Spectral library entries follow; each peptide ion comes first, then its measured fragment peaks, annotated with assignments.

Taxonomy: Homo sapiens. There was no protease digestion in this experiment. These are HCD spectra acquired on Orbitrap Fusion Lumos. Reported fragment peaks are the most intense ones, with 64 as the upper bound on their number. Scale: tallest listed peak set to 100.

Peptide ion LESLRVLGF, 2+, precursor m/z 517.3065
120.0809 8 immonium F
129.1024 1
133.0859 1
166.0863 11 y1
177.1024 3
197.1286 2
202.1072 1
215.1390 36 a2
223.1077 13 y2
233.1647 5
243.1339 20 b2
261.1597 1
284.6836 1
300.1801 1 b5²⁺
312.1551 1 b3-H2O
330.1658 2 b3
335.7158 1
336.1916 1 y3
344.1923 1
349.7130 2 b6²⁺
357.2245 1 int(SLR)
392.2588 3
439.2660 1
445.6116 1
457.2765 3
569.3776 2
591.3616 6 y5
599.3517 5 b5
626.3990 2
643.3566 2
644.4088 1
670.4260 3 a6
680.4109 2 b6-H2O
698.4197 8 b6
704.4461 7 y6
755.4426 1
773.4641 2 y7-H2O
774.4513 3 y7-NH3
783.5089 5 a7
791.4778 100 y7
811.5040 14 b7
868.5251 9 b8
877.5131 1
902.5106 8 y8-H2O
920.5204 30 y8
Probability correct: 0.99